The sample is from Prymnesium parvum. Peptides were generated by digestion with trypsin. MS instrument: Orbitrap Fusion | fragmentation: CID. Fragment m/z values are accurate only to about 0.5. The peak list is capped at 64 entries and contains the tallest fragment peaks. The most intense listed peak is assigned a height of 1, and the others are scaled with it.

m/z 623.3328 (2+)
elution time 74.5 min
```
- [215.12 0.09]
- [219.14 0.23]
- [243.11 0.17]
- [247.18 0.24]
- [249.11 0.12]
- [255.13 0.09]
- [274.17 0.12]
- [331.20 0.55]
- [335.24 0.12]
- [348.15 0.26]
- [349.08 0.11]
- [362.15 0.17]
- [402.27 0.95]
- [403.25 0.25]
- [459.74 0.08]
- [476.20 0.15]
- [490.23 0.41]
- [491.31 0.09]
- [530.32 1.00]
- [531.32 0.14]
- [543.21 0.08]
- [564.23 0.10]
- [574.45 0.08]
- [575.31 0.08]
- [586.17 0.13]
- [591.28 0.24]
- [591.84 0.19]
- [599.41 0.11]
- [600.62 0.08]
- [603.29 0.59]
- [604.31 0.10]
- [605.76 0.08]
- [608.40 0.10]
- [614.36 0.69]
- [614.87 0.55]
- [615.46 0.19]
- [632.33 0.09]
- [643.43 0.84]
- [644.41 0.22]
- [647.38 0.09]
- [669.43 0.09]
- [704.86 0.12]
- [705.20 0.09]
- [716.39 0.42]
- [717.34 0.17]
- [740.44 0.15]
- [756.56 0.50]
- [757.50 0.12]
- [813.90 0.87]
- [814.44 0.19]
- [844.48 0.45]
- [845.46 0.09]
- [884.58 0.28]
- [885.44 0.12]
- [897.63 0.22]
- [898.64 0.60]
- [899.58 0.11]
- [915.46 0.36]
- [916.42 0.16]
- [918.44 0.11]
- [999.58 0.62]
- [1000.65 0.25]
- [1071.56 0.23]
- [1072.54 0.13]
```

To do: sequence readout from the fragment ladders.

The precursor at m/z 623.3328, charge 2+, has a neutral mass of 1244.651 Da.

The y ladder begins at 19.018 (water plus a proton) and is read from the C-terminus:
y2 274.17: +255.15 = a gap (could be R + V, in either order)
y3 331.20: +57.03 = G
y4 402.27: +71.07 = A
y5 530.32: +128.05 = K/Q
y6 643.43: +113.11 = L/I
y7 756.56: +113.13 = L/I
y8 884.58: +128.02 = K/Q
y9 999.58: +115.00 = D
Intact peptide (MH+) less the final y ion: 246.08 = a gap (could be D + M, or F + V, or M(+15.99) + V, in either order)

Take a proton (1.007) as the start and read the b series from the N-terminus:
b2 247.18: +246.17 = a gap (could be D + M, or F + V, or M(+15.99) + V, in either order)
b3 362.15: +114.97 = D
b4 490.23: +128.08 = K/Q
b5 603.29: +113.06 = L/I
b6 716.39: +113.10 = L/I
b7 844.48: +128.09 = K/Q
b8 915.46: +70.98 = A
b 1071.56: +156.10 = a gap (could be R, or G + V, in either order)
Gap from the last b ion to MH+ - H2O: 156.09 = R

Between the cleavages of b 1071.56 and y 274.17, by the precursor mass: 99.06 = V

So far the sequence reads (246.17 Da)D(K/Q)LL(K/Q)AGVR, with masses in place of the unread parts. L = Leu or Ile.

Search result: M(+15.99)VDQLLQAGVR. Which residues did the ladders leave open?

Gap 246.17 -> M(+15.99)V (246.104)
The whole peptide comes to 1244.655 Da, against 1244.651 measured.

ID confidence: 0.99
Assigned peaks: 219.14 [a2]; 247.18 [b2]; 274.17 [y2]; 331.20 [y3]; 362.15 [b3]; 402.27 [y4]; 403.25 [y4 M+1]; 490.23 [b4]; 491.31 [b4 M+1]; 530.32 [y5]; 531.32 [y5 M+1]; 603.29 [b5]; 604.31 [b5 M+1]; 614.36 [parent-H2O^2]; 643.43 [y6]; 644.41 [y6 M+1]; 716.39 [b6]; 717.34 [b6 M+1]; 756.56 [y7]; 757.50 [y7 M+1]; 844.48 [b7]; 845.46 [b7 M+1]; 884.58 [y8]; 885.44 [y8 M+1]; 915.46 [b8]; 916.42 [b8 M+1]; 999.58 [y9]; 1000.65 [y9 M+1]; 1071.56 [b10]; 1072.54 [b10 M+1]